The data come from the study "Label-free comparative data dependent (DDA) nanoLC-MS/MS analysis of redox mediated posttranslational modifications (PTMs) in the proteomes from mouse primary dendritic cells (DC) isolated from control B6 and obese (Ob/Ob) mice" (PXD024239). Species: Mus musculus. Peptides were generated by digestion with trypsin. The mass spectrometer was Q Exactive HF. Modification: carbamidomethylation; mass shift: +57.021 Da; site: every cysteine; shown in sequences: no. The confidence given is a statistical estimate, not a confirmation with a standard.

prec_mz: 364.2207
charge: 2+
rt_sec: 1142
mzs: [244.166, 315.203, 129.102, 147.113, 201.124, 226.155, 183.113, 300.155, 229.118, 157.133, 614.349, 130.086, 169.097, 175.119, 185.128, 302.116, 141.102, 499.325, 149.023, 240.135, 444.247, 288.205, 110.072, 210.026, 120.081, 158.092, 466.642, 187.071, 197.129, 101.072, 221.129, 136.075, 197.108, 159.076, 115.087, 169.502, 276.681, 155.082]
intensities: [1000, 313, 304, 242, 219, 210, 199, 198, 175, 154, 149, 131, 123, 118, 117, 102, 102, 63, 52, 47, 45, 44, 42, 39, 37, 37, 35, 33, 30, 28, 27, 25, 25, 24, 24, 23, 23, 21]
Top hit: LDAIAPK
Confidence: secure, 99%
Molecular formula: C33H58N8O10
Backbone bonds with an ion: 6 of 6
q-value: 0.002
Precursor neutral mass: 726.427 Da
Matched peaks: y2 (244.166) | y3 (315.203) | y1-H2O (129.102) | y1 (147.113) | a2 (201.124) | y2-H2O (226.155) | b3 (300.155) | b2 (229.118) | AI-CO internal (157.133) | y6 (614.349) | y1-NH3 (130.086) | AP internal (169.097) | AI internal (185.128) | AP-CO internal (141.102) | y5 (499.325) | DA internal (187.071) | DA-CO internal (159.076)